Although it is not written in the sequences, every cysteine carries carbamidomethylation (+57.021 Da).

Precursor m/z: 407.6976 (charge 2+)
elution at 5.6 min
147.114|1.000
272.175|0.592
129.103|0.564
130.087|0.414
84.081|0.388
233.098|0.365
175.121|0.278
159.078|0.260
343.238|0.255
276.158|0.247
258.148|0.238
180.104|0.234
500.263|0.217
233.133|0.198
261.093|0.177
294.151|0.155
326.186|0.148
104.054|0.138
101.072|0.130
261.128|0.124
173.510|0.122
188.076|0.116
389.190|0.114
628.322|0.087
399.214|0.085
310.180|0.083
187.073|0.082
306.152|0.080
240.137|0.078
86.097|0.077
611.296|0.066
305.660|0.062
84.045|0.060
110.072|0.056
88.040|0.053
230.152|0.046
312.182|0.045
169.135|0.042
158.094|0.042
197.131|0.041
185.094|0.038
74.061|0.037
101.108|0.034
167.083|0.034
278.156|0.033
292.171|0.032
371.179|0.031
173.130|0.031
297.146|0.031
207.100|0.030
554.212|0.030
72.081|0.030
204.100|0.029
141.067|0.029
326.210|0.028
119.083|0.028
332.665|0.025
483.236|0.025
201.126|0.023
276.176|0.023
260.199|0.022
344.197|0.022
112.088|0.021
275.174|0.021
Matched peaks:
- 74.061: immonium T
- 84.045: immonium Q-NH3
- 88.040: a(1)
- 101.072: immonium Q
- 110.072: immonium H
- 112.088: immonium R-NH3
- 158.094: y(1)-NH3
- 159.078: a(2)
- 175.121: y(1)
- 187.073: b(2)
- 305.660: y(5)-H2O++
- 306.152: y(5)-NH3++
- 312.182: y(2)
- 399.214: y(3)
- 483.236: y(4)-NH3
- 500.263: y(4)
- 611.296: y(5)-NH3
- 628.322: y(5)
Top hit: DAQTSHR
ID confidence: 98%
Calculated monoisotopic mass: 813.3729 Da | Error: +9.5 ppm | Bonds covered: 5 of 6 | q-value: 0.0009 | Species: Saccharomyces cerevisiae | Neutral mass: 813.381 Da | Order not fixed by the main ion series: D1-A2

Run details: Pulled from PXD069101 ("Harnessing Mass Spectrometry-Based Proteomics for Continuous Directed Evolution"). Sample organism: Saccharomyces cerevisiae. The sample: method: nano C18 LC, Orbitrap Fusion DDA, label-free. Cleaved with trypsin. Fragmented by HCD.